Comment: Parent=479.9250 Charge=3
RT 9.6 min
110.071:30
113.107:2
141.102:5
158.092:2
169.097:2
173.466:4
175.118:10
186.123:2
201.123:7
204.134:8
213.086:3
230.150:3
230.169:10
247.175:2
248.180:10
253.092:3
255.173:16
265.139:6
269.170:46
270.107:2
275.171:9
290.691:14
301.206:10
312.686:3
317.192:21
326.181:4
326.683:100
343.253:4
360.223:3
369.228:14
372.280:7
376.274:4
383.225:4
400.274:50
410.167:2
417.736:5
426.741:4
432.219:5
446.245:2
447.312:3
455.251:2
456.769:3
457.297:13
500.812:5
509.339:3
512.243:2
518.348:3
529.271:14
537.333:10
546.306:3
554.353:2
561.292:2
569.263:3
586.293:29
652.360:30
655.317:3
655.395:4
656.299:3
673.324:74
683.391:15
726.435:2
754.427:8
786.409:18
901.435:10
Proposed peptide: (tmt)-AVHDISGPDAAR, 99%
Mods: a TMT 6/10/11-plex tag on the N-terminus; Calculated monoisotopic mass: 1436.7575 Da; Error: -3.0 ppm; Explained intensity: 76%; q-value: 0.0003; Protein match: Peroxisomal membrane protein pex17-like protein (CTHT_0069430, G0SHB5); Protein positions: 621-632; Order not fixed by the main ion series: none
Explained peaks: {"326.68": "b4 2+", "673.32": "y7", "400.27": "b2", "269.17": "b3 2+", "652.36": "b4", "110.07": "H immonium", "586.29": "y6", "317.19": "y3", "786.41": "y8", "529.27": "y5", "230.17": "intact tag", "301.21": "b1", "175.12": "y1", "537.33": "b3", "901.44": "y9", "201.12": "internal IS", "372.28": "a2", "265.14": "y5 2+", "432.22": "y4", "417.74": "b6-H2O 2+", "426.74": "b6 2+", "383.23": "b5 2+", "253.09": "internal HD", "656.30": "y7-NH3", "655.32": "y7-H2O", "509.34": "a3", "569.26": "y6-NH3", "213.09": "internal PD", "512.24": "y5-NH3", "561.29": "b9 2+", "158.09": "y1-NH3", "455.25": "b7 2+", "270.11": "internal GPD", "446.25": "b7-H2O 2+"}

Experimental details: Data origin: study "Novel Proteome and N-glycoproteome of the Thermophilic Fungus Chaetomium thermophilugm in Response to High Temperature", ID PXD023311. The sample analysed here came from Thermochaetoides thermophila. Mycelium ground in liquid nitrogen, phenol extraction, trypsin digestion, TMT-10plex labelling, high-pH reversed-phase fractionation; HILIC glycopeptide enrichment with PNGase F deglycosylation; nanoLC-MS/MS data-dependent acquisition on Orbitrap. The sample: strain: CGMCC 3.17990; material: mycelium; medium: CCM medium; time: 3 days growth; temperature: 30, 50 and 55 °C mixed in one TMT set; fraction: 8. Proteins were cut into peptides with trypsin. For these measurements the instrument was Q Exactive Plus and fragmentation was done by HCD.